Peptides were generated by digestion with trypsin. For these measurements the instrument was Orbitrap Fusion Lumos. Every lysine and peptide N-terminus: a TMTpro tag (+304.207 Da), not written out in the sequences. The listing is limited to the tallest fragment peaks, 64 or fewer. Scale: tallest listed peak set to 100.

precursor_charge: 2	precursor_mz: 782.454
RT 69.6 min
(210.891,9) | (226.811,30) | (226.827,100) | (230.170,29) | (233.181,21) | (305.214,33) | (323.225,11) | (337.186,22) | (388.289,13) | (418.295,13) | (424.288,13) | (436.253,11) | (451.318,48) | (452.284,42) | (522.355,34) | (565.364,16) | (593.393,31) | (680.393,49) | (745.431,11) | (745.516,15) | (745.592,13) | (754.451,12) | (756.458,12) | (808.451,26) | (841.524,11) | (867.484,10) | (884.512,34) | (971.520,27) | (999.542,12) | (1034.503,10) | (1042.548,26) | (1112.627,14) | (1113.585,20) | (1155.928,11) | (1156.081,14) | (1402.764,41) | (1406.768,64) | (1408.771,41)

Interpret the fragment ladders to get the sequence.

The neutral mass calculated from the precursor m/z 782.454 and charge 2+ is 1562.893 Da.

Reading the y ions from the C-terminus, with water plus a proton (19.018) as the start:
y1 451.318: +432.300 = K(+304.21)
y2 522.355: +71.037 = A
y3 593.393: +71.038 = A
y4 756.458: +163.065 = Y
y5 884.512: +128.054 = Q
y6 999.542: +115.030 = D
y7 1112.627: +113.085 = L/I
MH+ - last y ion: 451.27 = F with the terminal +304.21

b ions read from the N-terminal end; the starting point is a proton (1.007):
b1 452.284: +451.277 = F with the terminal +304.21
b2 565.364: +113.080 = L/I
b3 680.393: +115.029 = D
b4 808.451: +128.058 = Q
b5 971.520: +163.069 = Y
b6 1042.548: +71.028 = A
b7 1113.585: +71.037 = A
The whole peptide (MH+ - H2O) lies 432.31 above the last b ion, matching K(+304.21)

Assigned peptide FLDQYAAK, theoretical mass 1562.895 Da. The steps do not tell L from I, so the letters chosen there are not shown by the ladders.

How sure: very strong
Assignments:
b3+ 680.393
y1+ 451.318
b1+ 452.284
y5+ 884.512
y2+ 522.355
whole tag 305.214
y3+ 593.393
b5+ 971.520
b6+ 1042.548
b4+ 808.451
b7+ 1113.585
b2+ 565.364
y7+ 1112.627
a1+ 424.288
y6+ 999.542
y4+ 756.458
y5-NH3+ 867.484